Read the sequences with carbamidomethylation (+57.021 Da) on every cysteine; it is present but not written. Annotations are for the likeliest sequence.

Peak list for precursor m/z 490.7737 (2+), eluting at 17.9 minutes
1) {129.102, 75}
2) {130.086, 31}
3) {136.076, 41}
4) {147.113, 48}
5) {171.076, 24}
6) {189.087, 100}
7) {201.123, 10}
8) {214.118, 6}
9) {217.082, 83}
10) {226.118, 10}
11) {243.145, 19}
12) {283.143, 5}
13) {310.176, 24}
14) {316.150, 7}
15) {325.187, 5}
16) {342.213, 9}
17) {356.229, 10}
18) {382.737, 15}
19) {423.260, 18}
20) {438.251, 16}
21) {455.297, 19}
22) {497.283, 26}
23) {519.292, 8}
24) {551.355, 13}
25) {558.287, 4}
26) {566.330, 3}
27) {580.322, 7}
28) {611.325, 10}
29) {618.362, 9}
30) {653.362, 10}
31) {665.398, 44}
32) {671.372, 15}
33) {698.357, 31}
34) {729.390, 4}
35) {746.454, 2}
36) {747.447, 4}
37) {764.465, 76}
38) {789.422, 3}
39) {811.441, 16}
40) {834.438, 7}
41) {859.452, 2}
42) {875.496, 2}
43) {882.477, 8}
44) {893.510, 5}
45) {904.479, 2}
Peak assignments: {"147.113": "y1", "310.176": "y2", "423.260": "y3", "551.355": "y4", "665.398": "y5", "764.465": "y6", "382.737": "y6^2", "893.510": "y7", "217.082": "b2", "316.150": "b3", "558.287": "b5", "671.372": "b6", "834.438": "b7", "129.102": "y1-H2O", "130.086": "y1-NH3", "875.496": "y7-H2O", "438.251": "y7-H2O^2", "653.362": "b6-H2O", "189.087": "a2", "214.118": "internal VN", "243.145": "internal NK", "342.213": "internal VNK", "356.229": "internal NKL", "455.297": "internal VNKL", "519.292": "internal NKLY", "136.076": "imm. Y"}
Interpretation: SEVNKLYK [0.99]
PTMs: none
Chemical formula: C44H73N11O14
Calculated monoisotopic mass: 979.5338 Da
Precursor mass error: -1.0 ppm
Explained intensity: 79%
Backbone bonds with an ion: 7 of 7
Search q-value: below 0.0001
From protein: DNA polymerase alpha catalytic subunit (POLA1, P09884)
Protein positions: 1027-1034
Observed mass: 979.533 Da
Order not shown by the fragments: none

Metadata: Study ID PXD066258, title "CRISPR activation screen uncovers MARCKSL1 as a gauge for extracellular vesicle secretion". This sample is of Homo sapiens origin. Proteolytic enzyme: trypsin. Ions fragmented via HCD.